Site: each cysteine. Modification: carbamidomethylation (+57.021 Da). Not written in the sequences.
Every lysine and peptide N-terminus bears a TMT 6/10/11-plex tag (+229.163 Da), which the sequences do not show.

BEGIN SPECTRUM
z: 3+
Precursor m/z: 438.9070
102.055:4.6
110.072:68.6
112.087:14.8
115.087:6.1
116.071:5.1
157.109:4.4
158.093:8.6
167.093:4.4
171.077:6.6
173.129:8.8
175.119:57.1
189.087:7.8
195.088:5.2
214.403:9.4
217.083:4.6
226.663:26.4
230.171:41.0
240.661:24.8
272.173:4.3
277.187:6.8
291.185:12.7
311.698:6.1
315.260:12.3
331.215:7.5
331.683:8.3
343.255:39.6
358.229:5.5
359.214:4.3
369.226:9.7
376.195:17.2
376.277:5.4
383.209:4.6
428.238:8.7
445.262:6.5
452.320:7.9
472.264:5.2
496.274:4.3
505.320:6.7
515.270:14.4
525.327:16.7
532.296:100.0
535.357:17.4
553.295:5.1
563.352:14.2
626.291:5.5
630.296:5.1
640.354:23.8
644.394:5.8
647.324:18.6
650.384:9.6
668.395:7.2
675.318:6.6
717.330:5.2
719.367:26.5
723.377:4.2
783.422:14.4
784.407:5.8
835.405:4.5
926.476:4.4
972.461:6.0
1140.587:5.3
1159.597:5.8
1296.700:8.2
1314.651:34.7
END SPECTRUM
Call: LHTSN[Deamidated]SGGRR (99%)
Formula: C50[13C]4H92N19[15N]O18
Calculated monoisotopic mass: 1313.7003 Da
Precursor error: -0.9 ppm
Protein's organism: Homo sapiens
Labelled peaks: 110.072 (imm H); 112.087 (imm R-17); 157.109 (y1-18); 158.093 (y1-17); 171.077 (int(TS-18)); 175.119 (y1); 189.087 (int(TS)); 230.171 (whole tag); 240.661 (b2^2+); 291.185 (b3^2+); 315.260 (a1); 343.255 (b1); 383.209 (b5-18^2+); 428.238 (y4-17); 445.262 (y4); 452.320 (a2); 515.270 (y5-17); 532.296 (y5); 563.352 (b3-18); 630.296 (y6-17); 647.324 (y6); 650.384 (b4-18); 668.395 (b4); 717.330 (y7-17); 783.422 (b5); 835.405 (y8); 972.461 (y9)

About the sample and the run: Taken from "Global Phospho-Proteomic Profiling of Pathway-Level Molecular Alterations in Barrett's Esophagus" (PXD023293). Sampled organism(s): Homo sapiens. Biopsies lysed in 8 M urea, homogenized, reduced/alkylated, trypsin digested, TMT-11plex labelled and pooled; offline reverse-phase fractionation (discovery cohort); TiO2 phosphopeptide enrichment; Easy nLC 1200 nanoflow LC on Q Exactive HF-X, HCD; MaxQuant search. Experimental condition: material: esophageal biopsy; multiplexed: Barrett's esophagus, paired adjacent normal and non-Barrett's control biopsies. Protease used: trypsin. The experiment used Q Exactive HF-X as its mass spectrometer. Multiply charged fragments may be listed at their singly charged m/z, since the data were charge-deconvoluted.